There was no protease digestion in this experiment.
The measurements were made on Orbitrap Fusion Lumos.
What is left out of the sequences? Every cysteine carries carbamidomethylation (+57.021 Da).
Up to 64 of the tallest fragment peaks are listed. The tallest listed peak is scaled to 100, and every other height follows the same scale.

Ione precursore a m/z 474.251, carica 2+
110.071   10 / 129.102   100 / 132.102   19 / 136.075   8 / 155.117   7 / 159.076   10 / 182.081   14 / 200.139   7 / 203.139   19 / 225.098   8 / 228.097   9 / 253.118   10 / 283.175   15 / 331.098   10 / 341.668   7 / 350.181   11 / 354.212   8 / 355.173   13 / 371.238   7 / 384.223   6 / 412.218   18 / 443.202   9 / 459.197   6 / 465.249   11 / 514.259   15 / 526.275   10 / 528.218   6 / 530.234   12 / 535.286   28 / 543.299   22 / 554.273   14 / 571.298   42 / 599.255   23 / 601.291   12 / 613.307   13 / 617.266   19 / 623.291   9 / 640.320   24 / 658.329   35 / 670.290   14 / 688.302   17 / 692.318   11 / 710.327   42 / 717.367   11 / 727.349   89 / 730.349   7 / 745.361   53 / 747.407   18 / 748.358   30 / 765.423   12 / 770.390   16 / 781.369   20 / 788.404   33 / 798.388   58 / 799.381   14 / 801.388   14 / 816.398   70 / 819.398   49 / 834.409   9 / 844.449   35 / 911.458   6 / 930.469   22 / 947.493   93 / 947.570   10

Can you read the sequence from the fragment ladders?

Precursor m/z 474.251, charge 2+, neutral mass 946.487 Da.

y ions, from the C-terminus, starting at water plus a proton (19.018):
y1 132.102: +113.084 = L/I
y2 203.139: +71.037 = A
y 514.259: +311.120 = a gap, not read here
y 601.291: +87.032 = S
y 748.358: +147.067 = F
y 819.398: +71.040 = A
The gap from the last y ion to the whole peptide (MH+) is 128.10, which corresponds to K

Start at 1.007 (a proton) and follow the b series from the N-terminus:
b2 200.139: +199.132 = a gap that could be A + K
b 571.298: +371.159 = a gap, not read here
b 658.329: +87.031 = S
b 745.361: +87.032 = S
b 816.398: +71.037 = A
Gap from the last b ion to MH+ - H2O: 113.09 = L/I

Between the cleavages of b 571.298 and y 514.259, by the precursor mass: 137.06 = H

Match: KAFSHSSAL, calculated mass 946.487 Da. Note that the steps do not separate L from I.

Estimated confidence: 99%
Peak labels: 132.10 = y1; 203.14 = y2; 514.26 = y5; 601.29 = y6; 748.36 = y7; 819.40 = y8; 200.14 = b2; 571.30 = b5; 658.33 = b6; 745.36 = b7; 816.40 = b8; 730.35 = y7-H2O; 801.39 = y8-H2O; 554.27 = b5-NH3; 640.32 = b6-H2O; 727.35 = b7-H2O; 798.39 = b8-H2O; 543.30 = a5; 717.37 = a7; 788.40 = a8; 465.25 = precursor-H2O 2+; 947.49 = precursor; 159.08 = internal SA; 225.10 = internal SH; 443.20 = internal AFSH; 459.20 = internal FSHS; 110.07 = imm(H)